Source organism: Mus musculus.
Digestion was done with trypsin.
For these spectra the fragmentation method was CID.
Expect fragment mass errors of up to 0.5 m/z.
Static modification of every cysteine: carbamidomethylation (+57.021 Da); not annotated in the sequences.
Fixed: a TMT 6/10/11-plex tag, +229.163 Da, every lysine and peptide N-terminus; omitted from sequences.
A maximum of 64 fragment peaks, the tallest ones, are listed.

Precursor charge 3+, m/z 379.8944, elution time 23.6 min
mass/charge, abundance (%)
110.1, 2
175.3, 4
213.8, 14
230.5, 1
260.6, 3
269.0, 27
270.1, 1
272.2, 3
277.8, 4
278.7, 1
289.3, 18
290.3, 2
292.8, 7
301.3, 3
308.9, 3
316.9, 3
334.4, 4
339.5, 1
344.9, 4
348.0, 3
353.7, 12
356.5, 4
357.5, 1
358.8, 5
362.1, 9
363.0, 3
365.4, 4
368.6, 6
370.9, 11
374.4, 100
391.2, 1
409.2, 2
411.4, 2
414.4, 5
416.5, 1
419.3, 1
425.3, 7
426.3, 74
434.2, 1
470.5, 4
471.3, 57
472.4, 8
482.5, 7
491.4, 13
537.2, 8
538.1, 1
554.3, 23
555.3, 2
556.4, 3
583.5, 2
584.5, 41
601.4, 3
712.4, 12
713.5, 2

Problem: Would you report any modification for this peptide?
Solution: No, nothing to report.

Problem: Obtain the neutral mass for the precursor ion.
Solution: (m/z − 1.00728) × 3 = 1136.661 Da.

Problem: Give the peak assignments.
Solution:
y1: 175.3
y3++: 213.8
y2-NH3: 272.2
y4++: 277.8
y2: 289.3
b4++: 292.8
b1: 301.3
y5++: 334.4
precursor-H2O+++: 374.4
b2: 414.4
b6++: 425.3
y3: 426.3
b3: 471.3
b3 M+1: 472.4
b7++: 482.5
y4: 554.3
y4 M+1: 555.3
b4: 584.5
b5: 712.4
b5 M+1: 713.5

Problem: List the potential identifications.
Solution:
- ALGLQHNR	0.99

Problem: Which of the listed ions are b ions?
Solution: b1, b2, b3, b4, b5, b6 and b7.

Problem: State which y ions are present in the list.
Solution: y1, y2, y3, y4 and y5.

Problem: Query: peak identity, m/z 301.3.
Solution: The identity of the m/z 301.3 peak is b1: the first residue (A), charge 1+.

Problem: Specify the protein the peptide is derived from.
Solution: R3H and coiled-coil domain-containing protein 1 (R3hcc1, Q8BSI6), residues 468 to 475.